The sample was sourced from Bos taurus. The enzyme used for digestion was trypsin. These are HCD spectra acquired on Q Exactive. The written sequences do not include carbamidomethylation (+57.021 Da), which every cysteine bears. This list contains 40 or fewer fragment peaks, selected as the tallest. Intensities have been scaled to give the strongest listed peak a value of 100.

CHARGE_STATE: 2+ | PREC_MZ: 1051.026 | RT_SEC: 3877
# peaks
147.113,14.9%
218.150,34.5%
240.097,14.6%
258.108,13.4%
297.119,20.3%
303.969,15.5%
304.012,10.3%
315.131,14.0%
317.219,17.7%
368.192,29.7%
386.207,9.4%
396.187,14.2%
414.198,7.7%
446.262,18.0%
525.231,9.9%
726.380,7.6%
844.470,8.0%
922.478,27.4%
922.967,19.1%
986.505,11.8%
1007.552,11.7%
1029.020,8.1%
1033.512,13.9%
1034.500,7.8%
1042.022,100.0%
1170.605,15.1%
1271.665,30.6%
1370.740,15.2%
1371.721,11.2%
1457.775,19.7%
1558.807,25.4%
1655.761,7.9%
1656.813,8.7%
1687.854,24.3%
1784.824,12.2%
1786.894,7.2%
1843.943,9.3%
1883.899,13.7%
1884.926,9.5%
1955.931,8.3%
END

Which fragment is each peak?
- y1 +K, 147.113
- y2 +A, 218.150
- y3 +V, 317.219
- y4 +E, 446.262
- y8, 1007.552
- y9 +Y, 1170.605
- y10 +T, 1271.665
- y11 +V, 1370.740
- y12 +S, 1457.775
- y13 +T, 1558.807
- y14 +E, 1687.854
- y15 +V, 1786.894
- y16 +G, 1843.943
- y16^2, 922.478
- y17^2 +Q, 986.505
- b2 +EQ, 258.108
- b3 +G, 315.131
- b4 +V, 414.198
- b15, 1784.824
- b16 +V, 1883.899
- b2-H2O, 240.097
- b3-H2O, 297.119
- b4-H2O, 396.187
- b5-H2O, 525.231
- precursor-H2O^2, 1042.022

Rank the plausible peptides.
1) EQGVETSVTYYRLEEVAK [0.99]

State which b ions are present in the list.
b2, b3, b4, b15 and b16.